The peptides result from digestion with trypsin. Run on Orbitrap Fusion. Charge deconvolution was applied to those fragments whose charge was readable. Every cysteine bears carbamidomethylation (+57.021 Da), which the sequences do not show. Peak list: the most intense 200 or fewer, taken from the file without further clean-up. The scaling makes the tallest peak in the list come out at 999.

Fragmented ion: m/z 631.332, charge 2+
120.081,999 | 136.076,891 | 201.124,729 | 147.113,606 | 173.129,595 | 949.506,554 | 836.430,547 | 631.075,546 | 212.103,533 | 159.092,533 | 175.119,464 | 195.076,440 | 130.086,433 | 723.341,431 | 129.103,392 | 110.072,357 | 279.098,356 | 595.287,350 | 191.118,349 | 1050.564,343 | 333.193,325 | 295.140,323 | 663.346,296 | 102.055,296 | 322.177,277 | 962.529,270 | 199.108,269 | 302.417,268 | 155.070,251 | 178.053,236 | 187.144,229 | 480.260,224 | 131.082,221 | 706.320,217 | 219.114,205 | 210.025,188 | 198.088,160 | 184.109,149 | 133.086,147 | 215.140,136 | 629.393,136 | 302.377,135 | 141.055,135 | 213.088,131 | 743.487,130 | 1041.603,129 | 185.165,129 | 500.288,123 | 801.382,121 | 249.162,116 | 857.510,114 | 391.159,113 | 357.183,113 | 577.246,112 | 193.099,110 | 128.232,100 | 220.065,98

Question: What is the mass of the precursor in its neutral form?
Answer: It is 1260.649 Da, since (m/z − 1.00728) × 2 gives that value.

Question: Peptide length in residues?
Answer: 10 residues long.

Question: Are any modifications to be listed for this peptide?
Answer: No reportable modification.

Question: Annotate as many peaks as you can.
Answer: 147.113 [y1]; 333.193 [y2]; 480.260 [y3]; 595.287 [y4]; 723.341 [y5]; 836.430 [y6]; 949.506 [y7]; 1050.564 [y8]; 212.103 [b2]; 129.103 [y1-H2O]; 130.086 [y1-NH3]; 706.320 [y5-NH3]; 195.076 [b2-NH3]; 295.140 [b3-H2O]; 184.109 [a2]; 187.144 [TL-CO internal]; 199.108 [PT internal]; 215.140 [TL internal]; 391.159 [QDF internal]; 120.081 [F immonium]; 159.092 [W immonium]

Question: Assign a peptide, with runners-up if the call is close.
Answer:
* NPTLIQDFWK - secure, 99%

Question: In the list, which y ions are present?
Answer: y1, y2, y3, y4, y5, y6, y7 and y8.

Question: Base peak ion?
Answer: m/z 120.081 is identified as F immonium, representing the immonium ion of phenylalanine.

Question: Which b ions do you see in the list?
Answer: b2.